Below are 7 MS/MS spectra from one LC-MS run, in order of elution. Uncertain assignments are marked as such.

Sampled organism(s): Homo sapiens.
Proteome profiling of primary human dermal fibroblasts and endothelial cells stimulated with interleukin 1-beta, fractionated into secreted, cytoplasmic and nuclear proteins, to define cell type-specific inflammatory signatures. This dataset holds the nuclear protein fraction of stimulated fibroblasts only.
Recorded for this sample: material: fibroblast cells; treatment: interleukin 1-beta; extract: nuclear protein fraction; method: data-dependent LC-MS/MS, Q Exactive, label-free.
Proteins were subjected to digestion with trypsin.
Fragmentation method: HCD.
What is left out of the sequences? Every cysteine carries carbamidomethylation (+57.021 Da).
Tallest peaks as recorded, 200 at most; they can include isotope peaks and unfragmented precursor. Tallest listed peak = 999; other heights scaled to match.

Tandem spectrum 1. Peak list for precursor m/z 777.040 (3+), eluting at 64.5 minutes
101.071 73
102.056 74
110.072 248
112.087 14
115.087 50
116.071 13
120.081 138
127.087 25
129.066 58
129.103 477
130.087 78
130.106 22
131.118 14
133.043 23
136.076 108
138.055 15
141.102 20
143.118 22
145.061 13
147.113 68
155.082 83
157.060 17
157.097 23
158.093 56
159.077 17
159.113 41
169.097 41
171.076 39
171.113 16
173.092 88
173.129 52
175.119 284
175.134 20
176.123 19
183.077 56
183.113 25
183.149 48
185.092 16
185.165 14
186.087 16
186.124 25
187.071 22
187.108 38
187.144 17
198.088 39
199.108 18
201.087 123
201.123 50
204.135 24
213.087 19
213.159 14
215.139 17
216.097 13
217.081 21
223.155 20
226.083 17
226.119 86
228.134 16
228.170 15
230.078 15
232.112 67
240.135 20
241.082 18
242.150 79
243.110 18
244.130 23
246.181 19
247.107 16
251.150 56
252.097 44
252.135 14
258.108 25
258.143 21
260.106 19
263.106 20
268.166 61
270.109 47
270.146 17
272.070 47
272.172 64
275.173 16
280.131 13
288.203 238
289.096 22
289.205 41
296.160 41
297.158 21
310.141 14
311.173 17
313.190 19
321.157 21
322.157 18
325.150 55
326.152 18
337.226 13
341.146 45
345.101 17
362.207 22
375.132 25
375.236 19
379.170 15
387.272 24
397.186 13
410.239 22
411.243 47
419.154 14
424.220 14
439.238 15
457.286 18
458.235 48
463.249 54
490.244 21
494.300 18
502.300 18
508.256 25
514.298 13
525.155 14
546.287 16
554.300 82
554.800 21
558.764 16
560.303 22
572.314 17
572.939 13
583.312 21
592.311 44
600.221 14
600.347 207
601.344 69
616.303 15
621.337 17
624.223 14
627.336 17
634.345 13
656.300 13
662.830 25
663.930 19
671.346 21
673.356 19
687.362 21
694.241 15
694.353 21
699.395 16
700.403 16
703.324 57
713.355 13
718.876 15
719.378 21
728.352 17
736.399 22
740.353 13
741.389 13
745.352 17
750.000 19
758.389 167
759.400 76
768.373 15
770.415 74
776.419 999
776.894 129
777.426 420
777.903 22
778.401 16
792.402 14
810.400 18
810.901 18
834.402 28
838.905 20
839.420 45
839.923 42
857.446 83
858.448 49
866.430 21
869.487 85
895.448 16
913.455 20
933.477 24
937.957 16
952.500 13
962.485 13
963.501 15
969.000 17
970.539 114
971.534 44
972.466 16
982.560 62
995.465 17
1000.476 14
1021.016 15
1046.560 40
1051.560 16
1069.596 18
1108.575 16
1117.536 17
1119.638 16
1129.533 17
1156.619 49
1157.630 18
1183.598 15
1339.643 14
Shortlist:
1. EAIQCVDN(deam)NQSVLVSAHTSAGK (30%)
2. EAIQCVDNN(deam)QSVLVSAHTSAGK (30%)
3. EAIQCVDNNQ(deam)SVLVSAHTSAGK (15%)
4. EAIQ(deam)CVDNNQSVLVSAHTSAGK (15%)
Ion assignments under the best match: 147.113 = y1+ +K, 204.135 = y2+ +G, 275.173 = y3+ +A, 362.207 = y4+ +S, 463.249 = y5+ +T, 671.346 = y7+ +AH, 758.389 = y8+ +S, 857.446 = y9+ +V, 970.539 = y10+ +L, 1069.596 = y11+ +V, 1156.619 = y12+ +S, 201.087 = b2+ +EA, 129.103 = y1-H2O+, 130.087 = y1-NH3+, 186.124 = y2-H2O+, 187.108 = y2-NH3+, 258.143 = y3-NH3+, 634.345 = y13-NH3++, 183.077 = b2-H2O+, 296.160 = b3-H2O+, 424.220 = b4-H2O+, 102.056 = a1+, 173.092 = a2+, 198.088 = int. SAG-H2O, 216.097 = int. SAG, 313.190 = int. AIQ, 345.101 = int. DN(deam)N, 375.132 = int. CVD, 397.186 = int. SAHT, 101.071 = imm. Q, 110.072 = imm. H, 133.043 = imm. C(cam), 130.106 = y1-H2O+ isotope, 858.448 = y9+ isotope, 971.534 = y10+ isotope, 1157.630 = y12+ isotope

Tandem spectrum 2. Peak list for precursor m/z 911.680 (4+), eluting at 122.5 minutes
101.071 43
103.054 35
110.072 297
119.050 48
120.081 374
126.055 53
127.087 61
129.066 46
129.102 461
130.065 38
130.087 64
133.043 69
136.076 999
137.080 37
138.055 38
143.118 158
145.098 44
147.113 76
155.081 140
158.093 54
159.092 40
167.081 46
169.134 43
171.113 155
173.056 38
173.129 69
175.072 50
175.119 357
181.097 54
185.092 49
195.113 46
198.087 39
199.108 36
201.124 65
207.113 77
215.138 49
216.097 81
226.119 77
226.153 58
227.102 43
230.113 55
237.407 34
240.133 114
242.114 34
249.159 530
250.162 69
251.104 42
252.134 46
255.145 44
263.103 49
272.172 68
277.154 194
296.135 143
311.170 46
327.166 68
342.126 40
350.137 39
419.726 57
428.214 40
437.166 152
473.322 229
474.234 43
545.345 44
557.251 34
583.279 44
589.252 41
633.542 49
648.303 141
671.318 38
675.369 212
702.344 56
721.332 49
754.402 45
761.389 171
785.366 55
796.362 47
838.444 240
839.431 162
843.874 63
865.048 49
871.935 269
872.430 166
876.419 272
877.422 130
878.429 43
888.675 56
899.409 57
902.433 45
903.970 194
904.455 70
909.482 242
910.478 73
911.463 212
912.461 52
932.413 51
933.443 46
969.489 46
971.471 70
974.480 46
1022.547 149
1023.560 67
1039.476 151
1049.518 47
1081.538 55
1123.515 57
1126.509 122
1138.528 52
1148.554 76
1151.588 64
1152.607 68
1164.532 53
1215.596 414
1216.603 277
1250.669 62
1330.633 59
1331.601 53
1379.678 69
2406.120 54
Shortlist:
1. YLTNAYSRDEFTNTCPSDKEVEIAYSDVAKR at M+1 (70%)
2. YLTNAYSRDEFTN(deam)TCPSDKEVEIAYSDVAKR (15%)
3. YLTN(deam)AYSRDEFTNTCPSDKEVEIAYSDVAKR (5%)
Ion assignments under the best match: 175.119 = y1+ +R, 473.322 = y4+ +VAK, 675.369 = y6+ +SD, 838.444 = y7+ +Y, 419.726 = y7++, 909.482 = y8+ +A, 1022.547 = y9+ +I, 1151.588 = y10+ +E, 1250.669 = y11+ +V, 754.402 = y13++ +KE, 903.970 = y16++ +PSD, 1215.596 = y21++, 277.154 = b2+ +YL, 969.489 = b8+, 158.093 = y1-NH3+, 474.234 = b4-H2O+, 796.362 = b7-NH3+, 1123.515 = b19-H2O++, 249.159 = a2+, 143.118 = int. VA-CO, 167.081 = int. PS-H2O, 171.113 = int. VA, 185.092 = int. PS, 198.087 = int. TN-H2O, 215.138 = int. LT, 216.097 = int. TN, 251.104 = int. YS, 428.214 = int. PSDK, 437.166 = int. AYSD, 120.081 = imm. F, 133.043 = imm. C(cam), 136.076 = imm. Y, 137.080 = imm. Y isotope, 250.162 = a2+ isotope, 910.478 = y8+ isotope

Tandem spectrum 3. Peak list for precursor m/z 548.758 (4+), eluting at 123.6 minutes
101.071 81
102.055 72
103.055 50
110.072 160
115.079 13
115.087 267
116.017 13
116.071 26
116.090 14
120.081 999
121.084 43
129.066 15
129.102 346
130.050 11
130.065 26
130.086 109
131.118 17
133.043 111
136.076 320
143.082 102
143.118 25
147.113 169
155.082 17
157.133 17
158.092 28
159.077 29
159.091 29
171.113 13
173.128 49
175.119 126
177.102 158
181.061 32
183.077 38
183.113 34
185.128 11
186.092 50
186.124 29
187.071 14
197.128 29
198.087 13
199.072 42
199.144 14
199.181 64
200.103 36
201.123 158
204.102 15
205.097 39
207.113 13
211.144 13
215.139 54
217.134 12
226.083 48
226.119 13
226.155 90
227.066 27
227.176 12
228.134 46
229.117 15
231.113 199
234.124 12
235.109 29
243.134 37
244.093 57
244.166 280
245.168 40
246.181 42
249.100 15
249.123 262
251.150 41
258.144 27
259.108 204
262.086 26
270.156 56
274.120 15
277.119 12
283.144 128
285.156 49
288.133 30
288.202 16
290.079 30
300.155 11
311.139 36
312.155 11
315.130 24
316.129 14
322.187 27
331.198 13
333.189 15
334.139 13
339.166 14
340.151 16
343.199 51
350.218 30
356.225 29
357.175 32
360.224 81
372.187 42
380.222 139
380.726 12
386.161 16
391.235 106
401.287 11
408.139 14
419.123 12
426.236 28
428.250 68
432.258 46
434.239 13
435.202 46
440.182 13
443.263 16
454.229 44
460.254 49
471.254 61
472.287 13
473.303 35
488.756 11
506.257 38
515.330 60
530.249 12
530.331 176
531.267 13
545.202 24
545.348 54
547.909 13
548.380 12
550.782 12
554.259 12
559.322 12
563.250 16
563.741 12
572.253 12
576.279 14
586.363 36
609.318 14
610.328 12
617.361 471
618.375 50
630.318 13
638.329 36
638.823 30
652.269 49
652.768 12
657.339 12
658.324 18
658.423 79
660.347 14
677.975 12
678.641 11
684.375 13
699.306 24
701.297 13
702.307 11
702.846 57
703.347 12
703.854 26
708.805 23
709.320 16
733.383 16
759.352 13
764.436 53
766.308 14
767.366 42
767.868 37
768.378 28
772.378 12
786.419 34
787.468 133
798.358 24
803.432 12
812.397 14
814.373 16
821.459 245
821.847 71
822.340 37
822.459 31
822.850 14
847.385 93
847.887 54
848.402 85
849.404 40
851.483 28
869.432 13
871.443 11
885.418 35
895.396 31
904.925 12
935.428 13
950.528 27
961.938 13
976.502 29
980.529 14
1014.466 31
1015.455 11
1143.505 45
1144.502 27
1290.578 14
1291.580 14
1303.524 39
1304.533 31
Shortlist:
1. AAQDLCEEALRHYEDFPK (99%)
Calculated mass: 2191.0004 Da
Ion assignments: 147.113 = y1+ +K, 244.166 = y2+ +P, 391.235 = y3+ +F, 506.257 = y4+ +D, 798.358 = y6+ +YE, 935.428 = y7+ +H, 638.329 = y10++ +ALR, 702.846 = y11++ +E, 767.366 = y12++ +E, 847.385 = y13++ +C, 143.082 = b2+ +AA, 129.102 = y1-H2O+, 130.086 = y1-NH3+, 226.155 = y2-H2O+, 115.087 = a2+, 315.130 = int. AQD, 357.175 = int. QDL, 408.139 = int. YED, 419.123 = int. CEE, 545.202 = int. HYED, 101.071 = imm. Q, 102.055 = imm. E, 110.072 = imm. H, 120.081 = imm. F, 133.043 = imm. C(cam), 136.076 = imm. Y, 116.090 = a2+ isotope, 121.084 = imm. F isotope, 245.168 = y2+ isotope, 703.347 = y11++ isotope, 767.868 = y12++ isotope, 847.887 = y13++ isotope

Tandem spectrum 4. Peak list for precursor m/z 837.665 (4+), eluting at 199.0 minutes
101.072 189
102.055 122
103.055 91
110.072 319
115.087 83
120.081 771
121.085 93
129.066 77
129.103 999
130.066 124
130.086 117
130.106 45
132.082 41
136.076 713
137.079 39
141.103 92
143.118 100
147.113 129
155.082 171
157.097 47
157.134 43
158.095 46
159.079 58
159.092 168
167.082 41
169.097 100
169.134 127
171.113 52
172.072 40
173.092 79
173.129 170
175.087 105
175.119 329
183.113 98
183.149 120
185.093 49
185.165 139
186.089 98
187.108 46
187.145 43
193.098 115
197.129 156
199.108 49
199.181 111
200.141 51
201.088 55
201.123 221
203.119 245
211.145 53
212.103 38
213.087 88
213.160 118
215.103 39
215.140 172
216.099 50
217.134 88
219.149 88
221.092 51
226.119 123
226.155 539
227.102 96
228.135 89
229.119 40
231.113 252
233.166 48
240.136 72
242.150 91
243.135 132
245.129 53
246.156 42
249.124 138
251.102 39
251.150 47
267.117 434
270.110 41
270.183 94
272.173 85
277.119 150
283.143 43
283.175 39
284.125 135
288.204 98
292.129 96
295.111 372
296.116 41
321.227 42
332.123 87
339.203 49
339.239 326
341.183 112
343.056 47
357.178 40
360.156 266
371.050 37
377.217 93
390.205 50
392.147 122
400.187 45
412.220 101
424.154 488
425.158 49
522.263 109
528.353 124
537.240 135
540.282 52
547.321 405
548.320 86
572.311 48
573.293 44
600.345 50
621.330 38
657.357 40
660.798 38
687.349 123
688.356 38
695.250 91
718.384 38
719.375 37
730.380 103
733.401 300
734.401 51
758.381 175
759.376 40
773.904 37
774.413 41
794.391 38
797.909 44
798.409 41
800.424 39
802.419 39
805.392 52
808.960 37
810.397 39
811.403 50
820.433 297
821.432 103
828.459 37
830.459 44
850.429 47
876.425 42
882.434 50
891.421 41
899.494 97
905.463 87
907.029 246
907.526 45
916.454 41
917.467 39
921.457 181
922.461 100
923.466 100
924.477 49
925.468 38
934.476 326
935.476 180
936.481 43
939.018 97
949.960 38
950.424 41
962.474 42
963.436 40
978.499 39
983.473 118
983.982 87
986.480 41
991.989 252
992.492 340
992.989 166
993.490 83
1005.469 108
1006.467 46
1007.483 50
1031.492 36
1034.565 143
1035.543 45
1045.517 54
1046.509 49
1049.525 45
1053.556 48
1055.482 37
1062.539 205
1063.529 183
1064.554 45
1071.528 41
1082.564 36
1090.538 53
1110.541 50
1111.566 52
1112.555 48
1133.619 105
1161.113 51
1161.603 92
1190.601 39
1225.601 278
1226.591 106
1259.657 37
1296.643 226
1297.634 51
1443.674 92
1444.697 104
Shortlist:
1. M(ox)FEIVFEDPKIPGEKQFAYQNSWGLTTR (99%)
Calculated mass: 3346.6332 Da
Ion assignments: 175.119 = y1+ +R, 377.217 = y3+ +TT, 547.321 = y5+ +GL, 733.401 = y6+ +W, 820.433 = y7+ +S, 934.476 = y8+ +N, 1062.539 = y9+ +Q, 1225.601 = y10+ +Y, 1296.643 = y11+ +A, 850.429 = y14++ +KQF, 991.989 = y17++ +PGE, 1161.113 = y20++ +PKI, 774.413 = y20+++, 295.111 = b2+ +M(ox)F, 424.154 = b3+ +E, 537.240 = b4+ +I, 805.392 = b20+++, 158.095 = y1-NH3+, 802.419 = y7-H2O+, 916.454 = y8-H2O+, 1045.517 = y9-NH3+, 983.473 = y17-NH3++, 231.113 = b2-CH4SO+, 360.156 = b3-CH4SO+, 572.311 = b5-CH4SO+, 719.375 = b6-CH4SO+, 267.117 = a2+, 284.125 = int. PGE, 339.239 = int. PKI, 341.183 = int. DPK, 390.205 = int. FEI, 392.147 = int. FED, 412.220 = int. PGEK, 540.282 = int. PGEKQ, 687.349 = int. PGEKQF, 101.072 = imm. Q, 102.055 = imm. E, 120.081 = imm. F, 136.076 = imm. Y, 159.092 = imm. W, 121.085 = imm. F isotope, 137.079 = imm. Y isotope, 296.116 = b2+ isotope, 425.158 = b3+ isotope, 548.320 = y5+ isotope, 688.356 = int. PGEKQF isotope, 734.401 = y6+ isotope, 821.432 = y7+ isotope, 935.476 = y8+ isotope, 936.481 = y8+ 2nd isotope, 983.982 = y17-NH3++ isotope, 992.492 = y17++ isotope, 992.989 = y17++ 2nd isotope, 993.490 = y17++ 3rd isotope

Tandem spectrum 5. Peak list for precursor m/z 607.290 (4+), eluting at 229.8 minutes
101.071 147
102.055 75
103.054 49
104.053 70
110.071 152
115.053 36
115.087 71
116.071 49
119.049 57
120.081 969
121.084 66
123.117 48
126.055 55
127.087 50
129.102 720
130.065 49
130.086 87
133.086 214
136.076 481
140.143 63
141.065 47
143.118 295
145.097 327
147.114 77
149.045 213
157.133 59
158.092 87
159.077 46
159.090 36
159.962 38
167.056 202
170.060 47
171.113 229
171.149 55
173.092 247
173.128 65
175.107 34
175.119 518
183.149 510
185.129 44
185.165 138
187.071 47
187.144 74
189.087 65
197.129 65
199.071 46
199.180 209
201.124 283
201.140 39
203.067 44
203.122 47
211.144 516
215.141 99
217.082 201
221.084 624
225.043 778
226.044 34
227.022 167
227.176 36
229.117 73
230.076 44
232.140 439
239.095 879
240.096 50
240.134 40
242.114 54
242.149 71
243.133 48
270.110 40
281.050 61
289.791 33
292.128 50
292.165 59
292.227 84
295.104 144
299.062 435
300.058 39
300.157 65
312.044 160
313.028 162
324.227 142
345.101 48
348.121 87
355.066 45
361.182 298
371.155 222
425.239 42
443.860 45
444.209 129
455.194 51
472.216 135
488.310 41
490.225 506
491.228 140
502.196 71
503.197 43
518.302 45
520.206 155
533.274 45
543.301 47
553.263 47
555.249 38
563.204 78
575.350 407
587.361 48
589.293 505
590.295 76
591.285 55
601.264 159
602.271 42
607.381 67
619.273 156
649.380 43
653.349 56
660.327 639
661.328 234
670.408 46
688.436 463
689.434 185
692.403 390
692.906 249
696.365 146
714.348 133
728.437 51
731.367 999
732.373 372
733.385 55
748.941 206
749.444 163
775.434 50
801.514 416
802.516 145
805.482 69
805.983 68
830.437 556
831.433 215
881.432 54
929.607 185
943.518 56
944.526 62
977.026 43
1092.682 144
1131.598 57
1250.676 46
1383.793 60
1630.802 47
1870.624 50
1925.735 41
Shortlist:
1. TASEMVLADDN(deam)FSTIVAAVEEGR (95%)
Calculated mass: 2425.1319 Da
Ion assignments: 175.119 = y1+ +R, 232.140 = y2+ +G, 361.182 = y3+ +E, 490.225 = y4+ +E, 589.293 = y5+ +V, 660.327 = y6+ +A, 731.367 = y7+ +A, 830.437 = y8+ +V, 943.518 = y9+ +I, 1131.598 = y11+ +ST, 173.092 = b2+ +TA, 520.206 = b5+ +SEM, 619.273 = b6+ +V, 158.092 = y1-NH3+, 472.216 = y4-H2O+, 242.114 = b3-H2O+, 371.155 = b4-H2O+, 502.196 = b5-H2O+, 601.264 = b6-H2O+, 714.348 = b7-H2O+, 145.097 = a2+, 242.149 = int. VAA, 300.157 = int. LAD, 348.121 = int. SEM, 102.055 = imm. E, 104.053 = imm. M, 120.081 = imm. F, 121.084 = imm. F isotope, 491.228 = y4+ isotope, 503.197 = b5-H2O+ isotope, 590.295 = y5+ isotope, 602.271 = b6-H2O+ isotope, 661.328 = y6+ isotope, 732.373 = y7+ isotope, 831.433 = y8+ isotope, 944.526 = y9+ isotope
Likely also present: LPLISGFYKLLSITVR, charge 3, m/z 607.37; its peaks: 211.144 = b2+, 324.227 = b3+, 575.350 = y5+, 688.436 = y6+, 728.437 = b7+, 801.514 = y7+, 929.607 = y8+, 1092.682 = y9+, 1383.793 = y12+

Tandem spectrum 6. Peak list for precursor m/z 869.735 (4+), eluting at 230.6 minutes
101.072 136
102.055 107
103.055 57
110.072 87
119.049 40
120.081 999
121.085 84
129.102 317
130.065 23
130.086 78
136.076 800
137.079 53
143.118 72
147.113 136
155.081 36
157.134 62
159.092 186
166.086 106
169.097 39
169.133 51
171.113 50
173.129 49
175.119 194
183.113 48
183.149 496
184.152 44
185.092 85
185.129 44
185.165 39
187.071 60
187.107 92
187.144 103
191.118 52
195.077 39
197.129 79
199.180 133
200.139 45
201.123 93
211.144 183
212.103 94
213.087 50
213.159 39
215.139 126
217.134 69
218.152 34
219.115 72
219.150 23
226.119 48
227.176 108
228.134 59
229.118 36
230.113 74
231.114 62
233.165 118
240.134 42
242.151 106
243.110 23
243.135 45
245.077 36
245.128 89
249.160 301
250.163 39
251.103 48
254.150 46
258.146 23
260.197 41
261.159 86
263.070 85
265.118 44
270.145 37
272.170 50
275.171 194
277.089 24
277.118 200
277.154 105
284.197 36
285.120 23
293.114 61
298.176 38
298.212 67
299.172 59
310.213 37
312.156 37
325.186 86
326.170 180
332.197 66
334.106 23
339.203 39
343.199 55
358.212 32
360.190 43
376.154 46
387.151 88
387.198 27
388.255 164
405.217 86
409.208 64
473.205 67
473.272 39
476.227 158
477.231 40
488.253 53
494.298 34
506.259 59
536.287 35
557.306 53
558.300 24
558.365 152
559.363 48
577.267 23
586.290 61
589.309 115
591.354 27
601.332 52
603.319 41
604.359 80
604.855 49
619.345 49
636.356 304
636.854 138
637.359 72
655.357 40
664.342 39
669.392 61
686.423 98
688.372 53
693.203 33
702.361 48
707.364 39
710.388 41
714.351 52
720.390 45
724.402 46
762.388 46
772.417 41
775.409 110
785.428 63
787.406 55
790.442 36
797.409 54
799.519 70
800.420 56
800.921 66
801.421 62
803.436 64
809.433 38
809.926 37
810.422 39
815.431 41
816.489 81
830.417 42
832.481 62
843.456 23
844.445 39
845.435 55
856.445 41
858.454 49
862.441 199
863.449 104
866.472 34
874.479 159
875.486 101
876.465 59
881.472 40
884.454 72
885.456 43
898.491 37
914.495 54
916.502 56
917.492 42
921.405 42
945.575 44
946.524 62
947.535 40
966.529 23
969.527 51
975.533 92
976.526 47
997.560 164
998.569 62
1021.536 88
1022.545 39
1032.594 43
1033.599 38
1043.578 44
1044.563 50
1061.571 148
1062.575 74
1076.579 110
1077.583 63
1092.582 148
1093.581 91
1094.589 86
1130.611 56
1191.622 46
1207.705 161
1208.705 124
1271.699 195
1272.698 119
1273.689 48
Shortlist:
1. YLQTLTTIAAEKNSTIVFPLPIDM(ox)LQGIIGAK (90%)
Calculated mass: 3474.9048 Da
Ion assignments: 147.113 = y1+ +K, 218.152 = y2+ +A, 275.171 = y3+ +G, 388.255 = y4+ +I, 558.365 = y6+ +GI, 686.423 = y7+ +Q, 799.519 = y8+ +L, 946.524 = y9+ +M(ox), 1061.571 = y10+ +D, 1271.699 = y12+ +PI, 636.356 = y12++, 277.154 = b2+ +YL, 405.217 = b3+ +Q, 506.259 = b4+ +T, 619.345 = b5+ +L, 720.390 = b6+ +T, 1076.579 = b10+, 724.402 = b13++ +EKN, 129.102 = y1-H2O+, 130.086 = y1-NH3+, 200.139 = y2-H2O+, 201.123 = y2-NH3+, 258.146 = y3-NH3+, 669.392 = y7-NH3+, 1207.705 = y12-CH4SO+, 604.359 = y12-CH4SO++, 387.198 = b3-H2O+, 488.253 = b4-H2O+, 601.332 = b5-H2O+, 803.436 = b7-H2O+, 916.502 = b8-H2O+, 917.492 = b8-NH3+, 809.433 = b15-H2O++, 866.472 = b16-NH3++, 249.160 = a2+, 591.354 = a5+, 242.151 = int. IGA, 284.197 = int. GII, 299.172 = int. LQG, 325.186 = int. LQT-H2O, 326.170 = int. PID, 343.199 = int. LQT, 358.212 = int. FPL, 376.154 = int. IDM(ox), 473.205 = int. PIDM(ox), 586.290 = int. PIDM(ox)L, 714.351 = int. PIDM(ox)LQ, 101.072 = imm. Q, 102.055 = imm. E, 120.081 = imm. F, 136.076 = imm. Y, 121.085 = imm. F isotope, 137.079 = imm. Y isotope, 250.163 = a2+ isotope, 559.363 = y6+ isotope, 604.855 = y12-CH4SO++ isotope, 636.854 = y12++ isotope, 637.359 = y12++ 2nd isotope, 947.535 = y9+ isotope, 1062.575 = y10+ isotope, 1077.583 = b10+ isotope, 1208.705 = y12-CH4SO+ isotope, 1272.698 = y12+ isotope

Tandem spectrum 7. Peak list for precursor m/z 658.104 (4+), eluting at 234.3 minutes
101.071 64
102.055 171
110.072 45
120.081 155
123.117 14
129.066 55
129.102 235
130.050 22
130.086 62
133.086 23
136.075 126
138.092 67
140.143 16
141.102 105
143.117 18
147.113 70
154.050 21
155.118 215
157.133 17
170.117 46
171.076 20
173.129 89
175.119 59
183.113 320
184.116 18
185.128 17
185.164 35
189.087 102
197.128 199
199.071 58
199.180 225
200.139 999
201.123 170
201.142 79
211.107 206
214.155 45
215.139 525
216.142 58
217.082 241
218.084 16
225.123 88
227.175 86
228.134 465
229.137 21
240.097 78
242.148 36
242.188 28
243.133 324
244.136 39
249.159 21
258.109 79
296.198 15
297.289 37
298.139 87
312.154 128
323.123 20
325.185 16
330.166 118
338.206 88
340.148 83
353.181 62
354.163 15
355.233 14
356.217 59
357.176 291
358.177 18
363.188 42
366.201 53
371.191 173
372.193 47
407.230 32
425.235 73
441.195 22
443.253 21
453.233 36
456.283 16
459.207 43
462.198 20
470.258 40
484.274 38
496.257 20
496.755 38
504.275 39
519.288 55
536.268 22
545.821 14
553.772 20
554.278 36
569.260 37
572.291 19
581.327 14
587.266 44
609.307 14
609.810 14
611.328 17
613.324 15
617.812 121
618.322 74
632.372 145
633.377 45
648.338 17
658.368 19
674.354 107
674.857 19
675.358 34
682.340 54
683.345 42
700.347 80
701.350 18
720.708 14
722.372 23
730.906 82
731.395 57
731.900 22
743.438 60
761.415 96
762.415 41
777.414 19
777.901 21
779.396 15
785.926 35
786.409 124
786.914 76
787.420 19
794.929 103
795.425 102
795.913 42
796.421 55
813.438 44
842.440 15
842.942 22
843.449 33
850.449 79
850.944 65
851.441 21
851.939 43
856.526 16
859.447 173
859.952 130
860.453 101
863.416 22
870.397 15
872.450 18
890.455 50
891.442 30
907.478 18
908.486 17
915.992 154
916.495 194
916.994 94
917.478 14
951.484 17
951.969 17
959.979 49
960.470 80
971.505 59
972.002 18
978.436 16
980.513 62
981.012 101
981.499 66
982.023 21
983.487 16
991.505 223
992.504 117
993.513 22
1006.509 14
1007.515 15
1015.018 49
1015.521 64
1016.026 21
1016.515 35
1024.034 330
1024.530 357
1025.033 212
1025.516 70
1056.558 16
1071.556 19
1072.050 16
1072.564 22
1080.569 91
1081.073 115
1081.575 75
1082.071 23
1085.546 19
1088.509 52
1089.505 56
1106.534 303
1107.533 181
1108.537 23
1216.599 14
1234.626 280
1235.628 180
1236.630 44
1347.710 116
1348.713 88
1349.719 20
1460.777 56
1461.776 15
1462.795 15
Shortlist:
1. NLELLSEIEQLIKDTEELRSEK (99%)
Calculated mass: 2628.3858 Da
Ion assignments: 147.113 = y1+ +K, 363.188 = y3+ +SE, 519.288 = y4+ +R, 632.372 = y5+ +L, 761.415 = y6+ +E, 890.455 = y7+ +E, 991.505 = y8+ +T, 496.257 = y8++, 1106.534 = y9+ +D, 553.772 = y9++, 1234.626 = y10+ +K, 617.812 = y10++, 1347.710 = y11+ +I, 674.354 = y11++, 1460.777 = y12+ +L, 730.906 = y12++, 794.929 = y13++ +Q, 859.447 = y14++ +E, 915.992 = y15++ +I, 980.513 = y16++ +E, 1024.034 = y17++ +S, 1080.569 = y18++ +L, 720.708 = y18+++, 228.134 = b2+ +NL, 357.176 = b3+ +E, 470.258 = b4+ +L, 129.102 = y1-H2O+, 130.086 = y1-NH3+, 872.450 = y7-H2O+, 1088.509 = y9-H2O+, 1089.505 = y9-NH3+, 609.307 = y10-NH3++, 785.926 = y13-H2O++, 786.409 = y13-NH3++, 850.449 = y14-H2O++, 907.478 = y15-NH3++, 971.505 = y16-H2O++, 1015.018 = y17-H2O++, 1071.556 = y18-H2O++, 211.107 = b2-NH3+, 340.148 = b3-NH3+, 453.233 = b4-NH3+, 200.139 = a2+, 173.129 = int. LS-CO, 183.113 = int. LS-H2O, 189.087 = int. SE-CO, 199.071 = int. SE-H2O, 199.180 = int. LL-CO, 201.123 = int. LS, 214.155 = int. QL-CO, 215.139 = int. LE-CO, 217.082 = int. SE, 225.123 = int. LE-H2O, 227.175 = int. LL, 240.097 = int. EQ-H2O, 242.148 = int. QL, 242.188 = int. IK, 243.133 = int. LE, 258.109 = int. EQ, 312.154 = int. LSE-H2O, 330.166 = int. LSE, 338.206 = int. LEL-H2O, 353.181 = int. IEQ-H2O, 355.233 = int. QLI, 356.217 = int. LEL, 371.191 = int. IEQ, 459.207 = int. SEIE, 484.274 = int. IEQL, 101.071 = imm. Q, 102.055 = imm. E, 184.116 = int. LS-H2O isotope, 201.142 = a2+ isotope, 216.142 = int. LE-CO isotope, 218.084 = int. SE isotope, 229.137 = b2+ isotope, 244.136 = int. LE isotope, 358.177 = b3+ isotope, 372.193 = int. IEQ isotope, 609.810 = y10-NH3++ isotope, 633.377 = y5+ isotope, 674.857 = y11++ isotope, 762.415 = y6+ isotope, 786.914 = y13-NH3++ isotope, 787.420 = y13-NH3++ 2nd isotope, 795.425 = y13++ isotope, 850.944 = y14-H2O++ isotope, 851.441 = y14-H2O++ 2nd isotope, 859.952 = y14++ isotope, 860.453 = y14++ 2nd isotope, 916.495 = y15++ isotope, 916.994 = y15++ 2nd isotope, 972.002 = y16-H2O++ isotope, 981.012 = y16++ isotope, 992.504 = y8+ isotope, 993.513 = y8+ 2nd isotope, 1015.521 = y17-H2O++ isotope, 1016.026 = y17-H2O++ 2nd isotope, 1024.530 = y17++ isotope, 1025.033 = y17++ 2nd isotope, 1072.050 = y18-H2O++ isotope, 1081.073 = y18++ isotope, 1081.575 = y18++ 2nd isotope, 1082.071 = y18++ 3rd isotope, 1107.533 = y9+ isotope, 1108.537 = y9+ 2nd isotope, 1235.628 = y10+ isotope, 1236.630 = y10+ 2nd isotope, 1348.713 = y11+ isotope, 1349.719 = y11+ 2nd isotope, 1461.776 = y12+ isotope